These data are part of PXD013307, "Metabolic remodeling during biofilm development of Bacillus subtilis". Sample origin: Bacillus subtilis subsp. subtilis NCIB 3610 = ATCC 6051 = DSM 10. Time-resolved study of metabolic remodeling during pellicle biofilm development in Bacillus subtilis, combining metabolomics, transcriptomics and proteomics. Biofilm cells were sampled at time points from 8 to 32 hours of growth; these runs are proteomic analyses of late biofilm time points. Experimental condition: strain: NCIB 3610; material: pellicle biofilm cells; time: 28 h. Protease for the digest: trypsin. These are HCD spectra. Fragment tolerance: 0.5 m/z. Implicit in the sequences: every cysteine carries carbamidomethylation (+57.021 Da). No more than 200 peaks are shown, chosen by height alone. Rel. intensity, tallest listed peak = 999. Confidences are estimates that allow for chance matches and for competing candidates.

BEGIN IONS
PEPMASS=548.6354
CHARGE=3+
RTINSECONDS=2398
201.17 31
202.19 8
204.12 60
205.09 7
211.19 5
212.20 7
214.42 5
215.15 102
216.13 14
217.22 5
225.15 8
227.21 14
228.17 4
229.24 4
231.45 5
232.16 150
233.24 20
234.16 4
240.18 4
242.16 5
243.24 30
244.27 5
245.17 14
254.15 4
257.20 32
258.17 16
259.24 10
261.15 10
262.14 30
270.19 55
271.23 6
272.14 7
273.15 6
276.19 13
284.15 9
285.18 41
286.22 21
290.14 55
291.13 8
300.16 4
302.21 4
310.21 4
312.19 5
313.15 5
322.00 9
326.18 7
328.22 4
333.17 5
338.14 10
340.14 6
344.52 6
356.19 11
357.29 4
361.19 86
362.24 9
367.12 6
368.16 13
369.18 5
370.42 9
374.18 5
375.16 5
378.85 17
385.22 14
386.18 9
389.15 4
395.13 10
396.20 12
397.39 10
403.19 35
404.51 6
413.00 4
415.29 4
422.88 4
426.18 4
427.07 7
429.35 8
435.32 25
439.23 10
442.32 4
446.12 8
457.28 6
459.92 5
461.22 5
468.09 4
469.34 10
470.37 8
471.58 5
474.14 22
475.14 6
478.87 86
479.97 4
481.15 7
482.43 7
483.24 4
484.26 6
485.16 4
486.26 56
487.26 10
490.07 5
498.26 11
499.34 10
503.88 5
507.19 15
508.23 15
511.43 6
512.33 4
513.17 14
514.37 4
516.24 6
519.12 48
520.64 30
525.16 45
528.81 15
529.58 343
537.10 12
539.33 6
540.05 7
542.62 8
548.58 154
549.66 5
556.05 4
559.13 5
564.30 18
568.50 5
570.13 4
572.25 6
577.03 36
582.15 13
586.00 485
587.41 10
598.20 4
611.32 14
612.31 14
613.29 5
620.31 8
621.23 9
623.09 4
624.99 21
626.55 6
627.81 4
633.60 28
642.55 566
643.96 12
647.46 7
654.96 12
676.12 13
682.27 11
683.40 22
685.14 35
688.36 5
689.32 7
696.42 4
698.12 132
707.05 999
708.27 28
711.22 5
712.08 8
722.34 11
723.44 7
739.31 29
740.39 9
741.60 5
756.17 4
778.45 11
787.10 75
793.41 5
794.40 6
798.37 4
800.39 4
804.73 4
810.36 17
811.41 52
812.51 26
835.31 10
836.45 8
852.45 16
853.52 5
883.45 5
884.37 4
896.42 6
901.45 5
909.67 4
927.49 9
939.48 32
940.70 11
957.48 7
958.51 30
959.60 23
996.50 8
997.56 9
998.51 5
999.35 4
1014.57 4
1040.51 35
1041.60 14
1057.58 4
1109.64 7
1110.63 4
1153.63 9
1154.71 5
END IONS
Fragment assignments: y(4) (486.26) | y(7)++ (435.32) | y(8)++ (478.87) | y(9)++ (529.58) | y(10)++ (586.00) | y(12)++ (707.05) | y(13)++ (787.10) | b(2) (232.16) | b(3) (361.19) | b(4) (474.14) | b(12)++ (685.14) | y(10)-H2O++ (577.03) | y(12)-H2O++ (698.12) | a(2) (204.12) | b(2)-NH3 or y(5)+++ (215.15) | y(5) or y(11)++ (642.55) | b(3) isotope (362.24) | b(4) isotope (475.14) | y(4) isotope (487.26)
Best match: ACELLTSLNRPLTR, confident
Chemical formula: C69H122N22O22S
Monoisotopic mass: 1642.8825 Da
Precursor mass error: +1.2 ppm
Explained intensity: 61%
Source protein: 3-dehydroquinate synthase (aroB, P31102)
Position in protein: 25-38